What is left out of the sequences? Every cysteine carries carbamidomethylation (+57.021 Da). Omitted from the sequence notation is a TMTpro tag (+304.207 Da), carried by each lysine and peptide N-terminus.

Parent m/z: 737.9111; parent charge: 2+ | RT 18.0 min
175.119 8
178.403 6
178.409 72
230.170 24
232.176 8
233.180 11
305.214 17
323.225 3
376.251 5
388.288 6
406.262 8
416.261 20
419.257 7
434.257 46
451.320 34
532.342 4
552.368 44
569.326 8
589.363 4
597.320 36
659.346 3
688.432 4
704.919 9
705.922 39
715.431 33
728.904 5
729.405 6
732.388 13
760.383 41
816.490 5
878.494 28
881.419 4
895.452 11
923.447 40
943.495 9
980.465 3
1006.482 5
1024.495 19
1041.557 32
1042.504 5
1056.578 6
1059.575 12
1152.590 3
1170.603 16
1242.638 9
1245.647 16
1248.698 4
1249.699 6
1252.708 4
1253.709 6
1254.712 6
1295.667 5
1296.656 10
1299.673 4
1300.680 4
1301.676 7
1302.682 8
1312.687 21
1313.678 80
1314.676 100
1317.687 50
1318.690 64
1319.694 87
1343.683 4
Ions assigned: 175.119 = y1; 305.214 = cleaved tag; 416.261 = y3; 419.257 = b1; 532.342 = b2; 589.363 = b3; 659.346 = y6; 688.432 = b4; 729.405 = p-NH3^2+; 816.490 = b5; 943.495 = y9; 1041.557 = b8-H2O; 1056.578 = y10; 1059.575 = b8
Candidates: {"NLGVQAGDIQR": "low"}

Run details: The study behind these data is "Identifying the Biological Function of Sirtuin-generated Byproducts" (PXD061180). This one is from Homo sapiens. Experimental condition: strain: HCT116; material: cell lysate; extract: soluble fraction after 48-58 °C heat gradient; multiplexed treatments: water control, O-acetyl-ADP-ribose, ADP-ribose, nicotinamide, NAD, AMP (1 mM each). Digestion enzyme: trypsin. How were the spectra acquired? On Orbitrap Fusion Lumos, using HCD.